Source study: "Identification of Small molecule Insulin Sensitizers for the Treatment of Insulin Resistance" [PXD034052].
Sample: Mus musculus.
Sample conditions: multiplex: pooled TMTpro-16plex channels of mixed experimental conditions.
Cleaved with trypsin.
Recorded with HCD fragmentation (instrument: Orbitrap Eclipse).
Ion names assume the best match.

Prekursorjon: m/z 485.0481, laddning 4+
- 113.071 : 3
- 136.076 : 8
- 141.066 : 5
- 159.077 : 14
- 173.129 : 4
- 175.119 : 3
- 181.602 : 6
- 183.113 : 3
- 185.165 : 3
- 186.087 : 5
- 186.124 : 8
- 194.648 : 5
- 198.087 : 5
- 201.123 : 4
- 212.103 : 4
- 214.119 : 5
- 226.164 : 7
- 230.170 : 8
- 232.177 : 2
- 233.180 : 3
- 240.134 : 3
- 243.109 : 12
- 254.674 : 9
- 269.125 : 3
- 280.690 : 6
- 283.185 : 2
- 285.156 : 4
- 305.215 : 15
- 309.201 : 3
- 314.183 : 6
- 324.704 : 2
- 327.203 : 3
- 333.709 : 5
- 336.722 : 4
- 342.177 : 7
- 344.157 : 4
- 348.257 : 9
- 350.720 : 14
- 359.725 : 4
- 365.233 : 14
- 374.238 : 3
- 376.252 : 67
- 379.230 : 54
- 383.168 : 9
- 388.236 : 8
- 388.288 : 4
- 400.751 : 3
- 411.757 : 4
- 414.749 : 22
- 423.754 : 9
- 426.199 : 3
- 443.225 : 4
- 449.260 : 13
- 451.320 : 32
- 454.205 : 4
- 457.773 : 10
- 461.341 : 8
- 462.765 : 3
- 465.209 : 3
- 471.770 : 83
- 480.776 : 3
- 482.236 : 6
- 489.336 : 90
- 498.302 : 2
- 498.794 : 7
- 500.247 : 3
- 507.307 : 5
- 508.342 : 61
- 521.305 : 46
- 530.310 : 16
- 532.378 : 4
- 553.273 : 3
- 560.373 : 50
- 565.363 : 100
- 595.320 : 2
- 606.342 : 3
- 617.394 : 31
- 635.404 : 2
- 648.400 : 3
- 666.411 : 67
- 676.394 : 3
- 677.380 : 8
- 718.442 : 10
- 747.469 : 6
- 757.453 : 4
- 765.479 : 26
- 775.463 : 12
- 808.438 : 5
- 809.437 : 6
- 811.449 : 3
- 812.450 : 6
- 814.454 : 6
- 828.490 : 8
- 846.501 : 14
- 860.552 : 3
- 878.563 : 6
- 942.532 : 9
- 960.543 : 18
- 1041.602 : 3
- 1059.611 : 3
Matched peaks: 141.07 is int. GT-H2O, 159.08 is int. GT, 173.13 is int. VT-CO, 183.11 is int. VT-H2O, 186.09 is int. AN, 186.12 is int. NV-CO, 201.12 is int. VT, 214.12 is int. NV, 226.16 is y1 2+, 243.11 is int. GAN, 254.67 is y2 2+, 283.19 is y3 2+, 285.16 is int. ANV, 305.22 is tag ion, 324.70 is y4-H2O 2+, 327.20 is int. NVI, 333.71 is y4 2+, 342.18 is int. GANV, 344.16 is int. TGAN, 348.26 is a1, 374.24 is y5-H2O 2+, 376.25 is b1, 451.32 is y1, 461.34 is a2, 489.34 is b2, 508.34 is y2, 532.38 is a3, 560.37 is b3, 565.36 is y3, 617.39 is b4, 648.40 is y4-H2O, 666.41 is y4, 718.44 is b5, 747.47 is y5-H2O, 757.45 is b6-H2O, 765.48 is y5, 775.46 is b6, 828.49 is b7-H2O, 846.50 is b7, 860.55 is y6-H2O, 878.56 is y6, 942.53 is b8-H2O, 960.54 is b8, 1041.60 is b9-H2O, 1059.61 is b9
ID: (tmtpro)-AIAGTGANVIVTGGK(tmtpro)
ID confidence: 99%
Runners-up: nothing close
Modifications: a TMTpro tag on the N-terminus and a TMTpro tag on K15
Share of listed intensity explained: 62%
Bonds covered: 14 of 14
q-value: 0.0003
Stretches of unproven order: none